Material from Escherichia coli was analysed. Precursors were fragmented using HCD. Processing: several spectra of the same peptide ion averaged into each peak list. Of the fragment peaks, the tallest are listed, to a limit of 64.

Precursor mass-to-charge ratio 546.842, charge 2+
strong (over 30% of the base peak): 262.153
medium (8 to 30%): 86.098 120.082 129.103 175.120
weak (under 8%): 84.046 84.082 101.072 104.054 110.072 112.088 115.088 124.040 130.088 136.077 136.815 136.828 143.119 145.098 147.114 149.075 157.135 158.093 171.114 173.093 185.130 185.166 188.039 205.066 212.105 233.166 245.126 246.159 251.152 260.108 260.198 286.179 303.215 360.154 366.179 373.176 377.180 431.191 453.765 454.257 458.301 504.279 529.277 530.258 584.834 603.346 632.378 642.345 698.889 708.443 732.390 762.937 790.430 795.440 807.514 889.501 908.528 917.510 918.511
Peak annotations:
m/z 147.114: y1 +K
m/z 260.198: y2 +L
m/z 458.301: y4 +PT
m/z 708.443: y6 +IH
m/z 807.514: y7 +V
m/z 173.093: b2 +TA
m/z 286.179: b3 +L
m/z 129.103: y1-H2O
m/z 130.088: y1-NH3
m/z 145.098: a2
m/z 84.082: imm(K-NH3)
m/z 86.098: imm(L/I)
m/z 110.072: imm(H)
Interpretation: TALVIHPTLK
Probability correct: 0.99
Next best: none found
Modified residues: none; Chemical formula: C51H89N13O13; Monoisotopic mass: 1091.6703 Da; Source protein: Uncharacterized protein YgaC (ygaC, P0AD53); Location: 47-56